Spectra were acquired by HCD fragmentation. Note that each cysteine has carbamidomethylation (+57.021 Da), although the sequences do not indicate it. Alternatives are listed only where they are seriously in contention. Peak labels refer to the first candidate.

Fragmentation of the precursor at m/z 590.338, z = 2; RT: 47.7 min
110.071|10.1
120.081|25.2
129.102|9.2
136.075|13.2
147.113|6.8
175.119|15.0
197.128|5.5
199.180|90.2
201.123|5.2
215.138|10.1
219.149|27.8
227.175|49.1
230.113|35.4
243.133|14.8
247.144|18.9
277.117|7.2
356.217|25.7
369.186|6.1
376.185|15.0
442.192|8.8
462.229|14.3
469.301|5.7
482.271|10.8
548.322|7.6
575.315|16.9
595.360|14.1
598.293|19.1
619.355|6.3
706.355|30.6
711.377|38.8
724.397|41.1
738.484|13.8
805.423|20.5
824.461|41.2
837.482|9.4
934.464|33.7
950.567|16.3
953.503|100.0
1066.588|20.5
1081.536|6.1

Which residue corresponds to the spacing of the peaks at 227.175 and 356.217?
The gap equals 129.042 and corresponds to glutamate (E), which has a residue mass of 129.043.

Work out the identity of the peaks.
y2 +PN 230.11 | y4 +PD 442.19 | y5 +R 598.29 | y6 +L 711.38 | y7 +L 824.46 | y8 +E 953.50 | y9 +L 1066.59 | b2 +IL 227.18 | b3 +E 356.22 | b4 +L 469.30 | b6 +LR 738.48 | b8 +PD 950.57 | a2 199.18 | int. LE-CO 215.14 | int. LE 243.13 | int. RPD 369.19 | int. LRPD 482.27

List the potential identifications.
ILELLRPDPN
Confidence in the match: 0.99

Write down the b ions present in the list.
b2, b3, b4, b6 and b8.

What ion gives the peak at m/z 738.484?
Peak at m/z 738.484, assigned b6: the first 6 residues (ILELLR), charge 1+.

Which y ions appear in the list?
y2, y4, y5, y6, y7, y8 and y9.